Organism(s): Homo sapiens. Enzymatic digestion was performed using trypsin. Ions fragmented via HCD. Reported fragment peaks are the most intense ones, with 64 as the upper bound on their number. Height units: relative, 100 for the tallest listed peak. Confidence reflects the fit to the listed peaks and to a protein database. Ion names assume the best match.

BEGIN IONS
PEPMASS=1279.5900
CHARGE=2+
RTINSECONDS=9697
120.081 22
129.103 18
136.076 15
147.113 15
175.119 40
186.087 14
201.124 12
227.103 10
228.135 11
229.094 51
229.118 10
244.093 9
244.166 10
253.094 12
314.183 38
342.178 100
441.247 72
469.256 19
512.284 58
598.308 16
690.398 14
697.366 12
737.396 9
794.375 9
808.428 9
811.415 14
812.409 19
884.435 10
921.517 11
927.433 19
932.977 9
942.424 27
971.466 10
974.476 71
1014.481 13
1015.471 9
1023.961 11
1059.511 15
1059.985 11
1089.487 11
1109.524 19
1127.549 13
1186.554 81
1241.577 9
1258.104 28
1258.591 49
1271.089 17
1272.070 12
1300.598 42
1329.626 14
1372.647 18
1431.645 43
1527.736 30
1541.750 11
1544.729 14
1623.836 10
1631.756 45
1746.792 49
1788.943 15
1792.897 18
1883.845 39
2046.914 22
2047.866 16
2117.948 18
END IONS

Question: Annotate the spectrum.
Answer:
- b3+, 342.18
- y9+, 1186.55
- b4+, 441.25
- y7+, 974.48
- b5+, 512.28
- b2+, 229.09
- y14+, 1746.79
- b11+, 1258.59
- y13+, 1631.76
- y11+, 1431.65
- y10+, 1300.60
- y1+, 175.12
- y15+, 1883.85
- a3+, 314.18
- y15++, 942.42
- y16+, 2046.91
- F immonium, 120.08
- b7+, 812.41
- b8+, 927.43
- y3+, 469.26
- b12+, 1372.65
- y17+, 2117.95
- precursor-NH3++, 1271.09
- y4+, 598.31
- Y immonium, 136.08
- y6+, 811.42
- y12+, 1544.73
- b10+, 1127.55
- b9+, 1014.48
- internal HD, 253.09
- y5+, 697.37
- internal SI, 201.12
- internal NI, 228.14
- y16++, 1023.96
- y8+, 1089.49
- internal VE, 229.12
- y6-NH3+, 794.38
- b11-NH3+, 1241.58

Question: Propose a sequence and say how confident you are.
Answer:
1. [Carbamyl]-ANIVAYHDSIMNPDYNVEFFR [0.99]

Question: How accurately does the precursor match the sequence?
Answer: Since the calculated m/z is 1279.5921, the error works out to -1.6 ppm.